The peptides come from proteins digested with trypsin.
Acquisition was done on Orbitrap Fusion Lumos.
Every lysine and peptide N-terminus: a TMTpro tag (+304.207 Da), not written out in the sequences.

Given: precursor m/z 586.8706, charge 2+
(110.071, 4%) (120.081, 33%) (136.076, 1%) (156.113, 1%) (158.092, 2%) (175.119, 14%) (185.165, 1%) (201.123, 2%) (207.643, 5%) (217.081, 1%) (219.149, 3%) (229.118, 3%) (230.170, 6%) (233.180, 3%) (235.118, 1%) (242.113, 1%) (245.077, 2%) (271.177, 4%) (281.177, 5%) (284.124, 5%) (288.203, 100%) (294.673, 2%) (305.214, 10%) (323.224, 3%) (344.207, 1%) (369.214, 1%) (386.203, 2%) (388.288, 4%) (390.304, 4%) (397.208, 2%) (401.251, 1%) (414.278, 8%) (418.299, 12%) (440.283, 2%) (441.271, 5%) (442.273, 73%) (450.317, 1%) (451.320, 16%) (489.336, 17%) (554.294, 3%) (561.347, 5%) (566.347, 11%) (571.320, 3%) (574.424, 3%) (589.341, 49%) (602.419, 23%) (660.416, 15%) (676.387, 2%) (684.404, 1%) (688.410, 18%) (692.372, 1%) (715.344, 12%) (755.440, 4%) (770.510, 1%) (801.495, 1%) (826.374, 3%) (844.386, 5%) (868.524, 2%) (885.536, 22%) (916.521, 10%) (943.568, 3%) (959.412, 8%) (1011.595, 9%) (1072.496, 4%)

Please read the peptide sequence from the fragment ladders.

The precursor ion (m/z 586.8706, charge 2+) has a neutral mass of 1171.727 Da.

The y series is read from the C-terminus and starts from water plus a proton (19.018):
y1 175.119: +156.101 = R
y2 288.203: +113.084 = L/I
y 571.320: +283.117 = a gap that may be P + W (this step gives no order)
y 684.404: +113.084 = L/I
y 755.440: +71.036 = A
From: last y ion; to: whole peptide (MH+); difference: 417.29 = L/I with the terminal +304.21

The b ladder begins at 1.007 (a proton) and is read from the N-terminus:
b1 418.299: +417.292 = L/I with the terminal +304.21
b2 489.336: +71.037 = A
b3 602.419: +113.083 = L/I
b5 770.510: +168.091 = a gap that may be A + P (this step gives no order)
b6 885.536: +115.026 = D
Subtract the last b ion from the whole peptide (MH+, less water): 269.19 = a gap that may be L/I + R (this step gives no order)

Reading, N- to C-terminus: LAL<168.091>DLR (unresolved stretches are given as masses). L = Leu or Ile.

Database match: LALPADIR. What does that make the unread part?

PA accounts for the 168.091 gap (calc. 168.090).
The whole peptide comes to 1171.725 Da, against 1171.727 measured.

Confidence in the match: 99%
Matched peaks: y1 +R at 175.119, y2 +I at 288.203, y5 +PAD at 571.320, y6 +L at 684.404, y7 +A at 755.440, b1 +L at 418.299, b2 +A at 489.336, b3 +L at 602.419, b5 +PA at 770.510, b6 +D at 885.536, y1-NH3 at 158.092, y2-NH3 at 271.177, y3-NH3 at 386.203, y5-NH3 at 554.294, a1 at 390.304, a3 at 574.424, int PAD at 284.124, int LPAD at 397.208, intact tag at 305.214